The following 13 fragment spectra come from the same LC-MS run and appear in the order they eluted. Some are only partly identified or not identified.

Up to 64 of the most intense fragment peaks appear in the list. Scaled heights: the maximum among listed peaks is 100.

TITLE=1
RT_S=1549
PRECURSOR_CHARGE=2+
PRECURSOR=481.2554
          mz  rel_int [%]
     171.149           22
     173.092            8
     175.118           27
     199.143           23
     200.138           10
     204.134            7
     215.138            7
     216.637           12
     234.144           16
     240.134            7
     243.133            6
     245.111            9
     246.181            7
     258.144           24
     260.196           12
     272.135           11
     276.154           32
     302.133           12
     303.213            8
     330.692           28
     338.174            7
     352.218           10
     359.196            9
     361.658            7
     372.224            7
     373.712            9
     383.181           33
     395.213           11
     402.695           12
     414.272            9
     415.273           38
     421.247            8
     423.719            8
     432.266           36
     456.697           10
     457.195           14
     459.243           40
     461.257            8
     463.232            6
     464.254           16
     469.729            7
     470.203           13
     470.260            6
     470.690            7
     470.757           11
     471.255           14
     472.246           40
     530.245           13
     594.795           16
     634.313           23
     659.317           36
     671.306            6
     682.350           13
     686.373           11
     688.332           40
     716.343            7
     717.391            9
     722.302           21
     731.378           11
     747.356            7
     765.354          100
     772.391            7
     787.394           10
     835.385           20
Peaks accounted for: no assignments
Peptide call: not identified
Measured neutral mass: 960.496 Da

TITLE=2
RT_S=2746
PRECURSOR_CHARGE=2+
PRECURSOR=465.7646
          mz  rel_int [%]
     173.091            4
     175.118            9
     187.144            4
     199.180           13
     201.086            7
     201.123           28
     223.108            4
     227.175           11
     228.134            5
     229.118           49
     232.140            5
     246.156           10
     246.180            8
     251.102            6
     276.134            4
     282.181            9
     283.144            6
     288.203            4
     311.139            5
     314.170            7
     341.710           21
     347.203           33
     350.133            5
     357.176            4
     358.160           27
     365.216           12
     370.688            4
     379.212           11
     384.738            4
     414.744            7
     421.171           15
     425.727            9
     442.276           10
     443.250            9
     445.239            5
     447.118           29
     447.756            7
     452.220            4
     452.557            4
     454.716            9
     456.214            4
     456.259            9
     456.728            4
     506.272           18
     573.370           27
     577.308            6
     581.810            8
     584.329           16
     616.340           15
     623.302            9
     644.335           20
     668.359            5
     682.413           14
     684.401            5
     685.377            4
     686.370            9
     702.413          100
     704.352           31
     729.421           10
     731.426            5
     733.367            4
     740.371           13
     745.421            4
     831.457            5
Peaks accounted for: no assignments
Peptide call: unassigned
Measured neutral mass: 929.515 Da

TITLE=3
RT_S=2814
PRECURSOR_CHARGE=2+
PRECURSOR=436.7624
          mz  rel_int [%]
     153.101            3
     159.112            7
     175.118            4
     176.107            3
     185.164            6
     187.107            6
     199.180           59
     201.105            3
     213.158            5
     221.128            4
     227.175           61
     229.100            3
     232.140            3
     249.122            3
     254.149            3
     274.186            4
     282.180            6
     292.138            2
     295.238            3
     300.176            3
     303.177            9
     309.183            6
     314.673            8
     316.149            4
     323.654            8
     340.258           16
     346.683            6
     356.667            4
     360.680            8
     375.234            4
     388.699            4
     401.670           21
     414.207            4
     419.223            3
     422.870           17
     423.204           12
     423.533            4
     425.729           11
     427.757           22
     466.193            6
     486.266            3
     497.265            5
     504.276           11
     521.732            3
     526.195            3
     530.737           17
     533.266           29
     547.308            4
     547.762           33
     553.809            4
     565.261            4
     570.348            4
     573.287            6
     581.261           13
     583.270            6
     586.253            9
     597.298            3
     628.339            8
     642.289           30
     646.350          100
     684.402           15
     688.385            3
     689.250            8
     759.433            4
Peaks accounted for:
- 175.118: y1 +R
- 232.140: y2 +G
- 303.177: y3 +A
- 533.266: y5 +TE
- 646.350: y6 +L
- 759.433: y7 +L
- 227.175: b2 +IL
- 340.258: b3 +L
- 570.348: b5 +TE
- 414.207: y4-H2O
- 628.339: y6-H2O
- 314.673: y6-H2O²⁺
- 199.180: a2
- 427.757: parent-H2O²⁺
Peptide call: ILLTEAGR
Probability correct: 0.85
Intensity explained: 48%
Measured neutral mass: 871.510 Da

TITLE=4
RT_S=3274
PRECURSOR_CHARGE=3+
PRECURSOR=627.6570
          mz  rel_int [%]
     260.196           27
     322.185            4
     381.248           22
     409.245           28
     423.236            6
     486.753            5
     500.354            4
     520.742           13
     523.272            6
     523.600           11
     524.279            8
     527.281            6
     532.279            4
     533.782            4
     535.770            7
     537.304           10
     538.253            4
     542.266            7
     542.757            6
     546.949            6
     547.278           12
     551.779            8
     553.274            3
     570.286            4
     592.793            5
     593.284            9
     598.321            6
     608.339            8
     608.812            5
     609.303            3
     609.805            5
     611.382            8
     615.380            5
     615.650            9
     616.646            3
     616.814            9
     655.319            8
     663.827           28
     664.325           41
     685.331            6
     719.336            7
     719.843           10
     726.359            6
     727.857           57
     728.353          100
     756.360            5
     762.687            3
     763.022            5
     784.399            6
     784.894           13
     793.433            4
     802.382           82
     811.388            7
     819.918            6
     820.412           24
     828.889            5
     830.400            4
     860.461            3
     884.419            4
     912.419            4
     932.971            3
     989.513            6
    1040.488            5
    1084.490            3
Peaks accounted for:
- 260.196: y2 +LK
- 535.770: y9²⁺
- 592.793: y10²⁺ +N
- 663.827: y12²⁺ +AA
- 728.353: y13²⁺ +E
- 784.894: y14²⁺ +I
- 523.600: y14³⁺
- 820.412: y15²⁺ +A
- 547.278: y15³⁺
- 811.388: b15²⁺
- 655.319: y12-NH3²⁺
- 719.336: y13-H2O²⁺
- 719.843: y13-NH3²⁺
- 409.245: b4-NH3
- 537.304: b5-H2O
- 608.339: b6-H2O
- 802.382: b15-H2O²⁺
- 664.325: y12²⁺ 13C
Peptide call: QLAIEAANSTYSEKDLK
Probability correct: 0.90
Intensity explained: 57%
Measured neutral mass: 1879.949 Da

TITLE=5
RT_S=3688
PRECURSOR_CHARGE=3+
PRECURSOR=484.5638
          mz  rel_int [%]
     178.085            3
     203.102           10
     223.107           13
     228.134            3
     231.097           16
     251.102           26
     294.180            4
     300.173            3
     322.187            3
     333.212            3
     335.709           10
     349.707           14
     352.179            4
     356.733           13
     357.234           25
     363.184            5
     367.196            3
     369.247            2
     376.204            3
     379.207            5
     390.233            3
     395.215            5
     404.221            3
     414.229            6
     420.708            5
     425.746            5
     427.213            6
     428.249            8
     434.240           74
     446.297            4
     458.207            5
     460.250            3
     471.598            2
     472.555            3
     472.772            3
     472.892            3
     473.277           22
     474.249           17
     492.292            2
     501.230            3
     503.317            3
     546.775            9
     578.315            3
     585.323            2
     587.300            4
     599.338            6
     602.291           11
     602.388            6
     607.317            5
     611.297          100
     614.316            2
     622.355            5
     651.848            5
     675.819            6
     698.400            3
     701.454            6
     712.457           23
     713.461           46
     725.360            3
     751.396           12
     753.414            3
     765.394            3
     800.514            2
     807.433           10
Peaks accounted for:
- 352.179: y5²⁺
- 546.775: y8²⁺ +ELF
- 611.297: y9²⁺ +E
- 675.819: y10²⁺ +E
- 231.097: b2 +TE
- 602.291: y9-H2O²⁺
- 203.102: a2
Peptide call: TEEELFHEVYR
Probability correct: 0.30
Measured neutral mass: 1450.670 Da

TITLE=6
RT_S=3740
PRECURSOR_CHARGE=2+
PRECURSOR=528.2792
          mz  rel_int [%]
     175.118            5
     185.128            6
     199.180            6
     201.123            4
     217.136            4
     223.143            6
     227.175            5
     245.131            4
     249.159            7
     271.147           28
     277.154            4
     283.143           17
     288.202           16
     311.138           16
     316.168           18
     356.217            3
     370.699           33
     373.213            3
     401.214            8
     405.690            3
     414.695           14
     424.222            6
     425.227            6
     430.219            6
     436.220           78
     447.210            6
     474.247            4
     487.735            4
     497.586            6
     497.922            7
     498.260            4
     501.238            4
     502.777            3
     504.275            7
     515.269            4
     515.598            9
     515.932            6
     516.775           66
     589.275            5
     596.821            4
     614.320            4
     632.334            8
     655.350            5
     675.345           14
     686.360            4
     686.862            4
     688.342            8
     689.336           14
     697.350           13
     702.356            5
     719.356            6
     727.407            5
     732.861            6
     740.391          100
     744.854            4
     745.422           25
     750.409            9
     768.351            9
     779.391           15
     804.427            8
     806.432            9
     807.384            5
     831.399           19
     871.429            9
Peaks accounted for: no assignments
Peptide call: no reliable match
Measured neutral mass: 1054.544 Da

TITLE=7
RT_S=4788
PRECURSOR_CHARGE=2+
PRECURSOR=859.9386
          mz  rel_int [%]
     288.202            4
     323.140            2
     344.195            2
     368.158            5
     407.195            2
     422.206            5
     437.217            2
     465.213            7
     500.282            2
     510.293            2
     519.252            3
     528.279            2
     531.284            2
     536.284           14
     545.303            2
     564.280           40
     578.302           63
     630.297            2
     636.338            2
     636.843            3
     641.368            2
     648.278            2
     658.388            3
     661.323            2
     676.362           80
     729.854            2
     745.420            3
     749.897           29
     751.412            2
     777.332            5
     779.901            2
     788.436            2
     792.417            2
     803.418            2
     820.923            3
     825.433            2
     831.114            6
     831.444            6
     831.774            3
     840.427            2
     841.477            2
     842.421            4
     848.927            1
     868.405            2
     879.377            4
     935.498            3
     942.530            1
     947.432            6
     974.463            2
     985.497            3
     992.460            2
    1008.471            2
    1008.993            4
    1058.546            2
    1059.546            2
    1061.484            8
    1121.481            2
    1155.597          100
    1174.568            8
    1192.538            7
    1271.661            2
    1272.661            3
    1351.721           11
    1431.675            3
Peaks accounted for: no assignments
Peptide call: unidentified
Measured neutral mass: 1717.863 Da

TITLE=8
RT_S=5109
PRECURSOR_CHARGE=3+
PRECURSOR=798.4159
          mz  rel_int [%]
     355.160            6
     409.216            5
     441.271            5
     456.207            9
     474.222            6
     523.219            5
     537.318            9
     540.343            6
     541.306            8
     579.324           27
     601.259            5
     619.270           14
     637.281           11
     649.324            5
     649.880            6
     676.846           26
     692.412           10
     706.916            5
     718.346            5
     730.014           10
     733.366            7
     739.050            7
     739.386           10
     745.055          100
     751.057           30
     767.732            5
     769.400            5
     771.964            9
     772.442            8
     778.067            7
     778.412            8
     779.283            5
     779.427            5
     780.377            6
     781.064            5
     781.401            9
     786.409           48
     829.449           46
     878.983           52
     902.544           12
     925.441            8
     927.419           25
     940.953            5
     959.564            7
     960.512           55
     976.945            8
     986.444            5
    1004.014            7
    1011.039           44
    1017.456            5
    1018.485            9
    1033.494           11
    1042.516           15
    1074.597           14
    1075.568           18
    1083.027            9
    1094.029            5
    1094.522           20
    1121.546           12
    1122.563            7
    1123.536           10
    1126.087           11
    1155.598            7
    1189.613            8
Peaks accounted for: no assignments
Peptide call: no reliable match
Measured neutral mass: 2392.226 Da

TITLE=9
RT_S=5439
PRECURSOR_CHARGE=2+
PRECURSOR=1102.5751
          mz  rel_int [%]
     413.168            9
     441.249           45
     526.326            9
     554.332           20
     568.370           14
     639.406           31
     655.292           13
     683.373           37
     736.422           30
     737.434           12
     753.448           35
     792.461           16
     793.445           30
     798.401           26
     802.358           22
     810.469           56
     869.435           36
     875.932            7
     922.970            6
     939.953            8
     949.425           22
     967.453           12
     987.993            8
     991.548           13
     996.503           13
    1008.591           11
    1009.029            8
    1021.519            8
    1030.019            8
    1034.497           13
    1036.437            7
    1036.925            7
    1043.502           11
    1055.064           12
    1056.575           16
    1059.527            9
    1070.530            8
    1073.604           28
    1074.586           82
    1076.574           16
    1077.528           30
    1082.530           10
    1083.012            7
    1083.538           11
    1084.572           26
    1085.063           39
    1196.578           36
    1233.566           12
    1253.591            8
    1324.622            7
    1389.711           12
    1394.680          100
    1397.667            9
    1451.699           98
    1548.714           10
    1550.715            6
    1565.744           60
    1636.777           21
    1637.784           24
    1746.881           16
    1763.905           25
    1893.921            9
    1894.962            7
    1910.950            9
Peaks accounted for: no assignments
Peptide call: no reliable match
Measured neutral mass: 2203.136 Da

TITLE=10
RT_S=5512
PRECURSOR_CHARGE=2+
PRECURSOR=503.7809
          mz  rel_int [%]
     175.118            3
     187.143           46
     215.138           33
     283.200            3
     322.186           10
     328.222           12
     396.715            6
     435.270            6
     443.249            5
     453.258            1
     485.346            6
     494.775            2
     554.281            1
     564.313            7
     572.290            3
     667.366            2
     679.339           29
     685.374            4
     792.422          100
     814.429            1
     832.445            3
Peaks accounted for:
- 175.118: y1 +R
- 322.186: y2 +F
- 435.270: y3 +L
- 564.313: y4 +E
- 443.249: b4
- 572.290: b5 +E
- 685.374: b6 +L
- 832.445: b7 +F
- 554.281: b5-H2O
- 667.366: b6-H2O
- 814.429: b7-H2O
- 494.775: parent-H2O²⁺
Peptide call: LLSEELFR
Probability correct: 0.80
Measured neutral mass: 1005.547 Da

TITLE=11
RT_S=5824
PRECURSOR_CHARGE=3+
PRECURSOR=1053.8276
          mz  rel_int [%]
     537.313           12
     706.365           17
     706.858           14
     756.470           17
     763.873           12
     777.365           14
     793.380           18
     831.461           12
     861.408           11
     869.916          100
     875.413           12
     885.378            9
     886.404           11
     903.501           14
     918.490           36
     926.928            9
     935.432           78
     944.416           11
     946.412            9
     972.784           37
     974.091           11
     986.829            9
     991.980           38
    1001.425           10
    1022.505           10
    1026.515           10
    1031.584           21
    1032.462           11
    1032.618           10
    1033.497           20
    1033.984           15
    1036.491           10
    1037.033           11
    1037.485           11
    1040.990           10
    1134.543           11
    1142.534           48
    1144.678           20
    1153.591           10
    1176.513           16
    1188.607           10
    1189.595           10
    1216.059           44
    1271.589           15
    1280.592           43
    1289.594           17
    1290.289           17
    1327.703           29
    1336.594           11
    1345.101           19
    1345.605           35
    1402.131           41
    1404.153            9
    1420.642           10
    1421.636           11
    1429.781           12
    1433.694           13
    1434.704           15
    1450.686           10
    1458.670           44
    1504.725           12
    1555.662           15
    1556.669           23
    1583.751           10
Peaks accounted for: no assignments
Peptide call: none found
Measured neutral mass: 3158.461 Da

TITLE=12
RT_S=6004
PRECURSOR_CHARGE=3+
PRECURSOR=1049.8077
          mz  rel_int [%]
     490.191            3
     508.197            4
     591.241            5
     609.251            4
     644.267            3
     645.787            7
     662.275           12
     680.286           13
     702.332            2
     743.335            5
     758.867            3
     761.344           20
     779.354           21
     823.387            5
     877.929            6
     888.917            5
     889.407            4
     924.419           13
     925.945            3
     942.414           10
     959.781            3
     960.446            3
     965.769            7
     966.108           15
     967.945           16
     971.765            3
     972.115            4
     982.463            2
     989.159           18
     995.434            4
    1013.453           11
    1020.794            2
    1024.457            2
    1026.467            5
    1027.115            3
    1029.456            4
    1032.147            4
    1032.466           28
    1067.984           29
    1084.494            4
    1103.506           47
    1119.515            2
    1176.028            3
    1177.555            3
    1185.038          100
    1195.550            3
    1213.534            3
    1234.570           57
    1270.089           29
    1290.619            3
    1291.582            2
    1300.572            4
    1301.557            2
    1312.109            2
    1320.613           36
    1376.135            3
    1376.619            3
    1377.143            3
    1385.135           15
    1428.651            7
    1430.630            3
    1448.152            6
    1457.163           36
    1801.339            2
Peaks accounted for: no assignments
Peptide call: unknown
Measured neutral mass: 3146.401 Da

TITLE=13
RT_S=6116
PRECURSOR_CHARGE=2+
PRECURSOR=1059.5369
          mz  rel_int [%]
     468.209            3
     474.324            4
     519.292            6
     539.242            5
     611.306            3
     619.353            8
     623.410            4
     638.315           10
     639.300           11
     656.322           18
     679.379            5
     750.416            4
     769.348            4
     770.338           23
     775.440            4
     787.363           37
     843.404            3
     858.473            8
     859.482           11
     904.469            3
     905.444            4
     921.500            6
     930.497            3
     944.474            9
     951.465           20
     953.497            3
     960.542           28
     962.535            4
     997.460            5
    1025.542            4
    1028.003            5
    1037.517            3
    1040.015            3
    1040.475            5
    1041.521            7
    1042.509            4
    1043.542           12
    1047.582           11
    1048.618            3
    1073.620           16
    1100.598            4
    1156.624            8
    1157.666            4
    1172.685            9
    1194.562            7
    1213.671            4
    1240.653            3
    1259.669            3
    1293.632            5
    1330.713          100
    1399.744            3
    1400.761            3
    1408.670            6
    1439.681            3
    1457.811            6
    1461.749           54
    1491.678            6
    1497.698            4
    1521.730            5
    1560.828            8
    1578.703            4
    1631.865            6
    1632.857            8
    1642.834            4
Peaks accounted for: no assignments
Peptide call: none found
Measured neutral mass: 2117.059 Da

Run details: enzyme=trypsin. Tandem mass spectra were obtained on LTQ Orbitrap Velos by means of CID fragmentation.